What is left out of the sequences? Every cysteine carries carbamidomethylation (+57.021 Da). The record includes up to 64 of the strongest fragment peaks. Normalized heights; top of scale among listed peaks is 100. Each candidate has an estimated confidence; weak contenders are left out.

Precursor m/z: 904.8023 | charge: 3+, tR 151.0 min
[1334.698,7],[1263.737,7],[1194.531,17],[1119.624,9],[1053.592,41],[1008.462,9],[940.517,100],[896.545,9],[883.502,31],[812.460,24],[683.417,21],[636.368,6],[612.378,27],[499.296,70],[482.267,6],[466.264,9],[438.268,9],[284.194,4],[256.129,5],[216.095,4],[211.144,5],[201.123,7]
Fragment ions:
211.144,int(PI)
256.129,int(PTG)
284.194,b3
466.264,int(PTGPI)
482.267,y5-17
499.296,y5
612.378,y6
683.417,y7
812.460,y8
883.502,y9
940.517,y10
1008.462,b9
1053.592,y11
1194.531,b11
1263.737,y13
Peptide call: AIVFETM[Oxidation]EAGEPTGPILGAEALPGGLR, probability 0.90
PTMs: oxidation on M7; Theoretical neutral mass: 2711.3840 Da; Explained intensity: 88%; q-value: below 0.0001; Residues the ladder does not order: A1-V3, F4-A9, G10-E11, P12-G14, P15-I16, P23-R27

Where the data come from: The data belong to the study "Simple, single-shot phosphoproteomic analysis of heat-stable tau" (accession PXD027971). The study's record names Macaca mulatta and Rattus norvegicus. Conditions of this sample: material: dorsolateral prefrontal cortex; time: 19.5 years of age; age group: aged, low tau phosphorylation; extract: heat-stable fraction, total lysate (unenriched). Digest: trypsin. Tandem mass spectra were obtained on Q Exactive.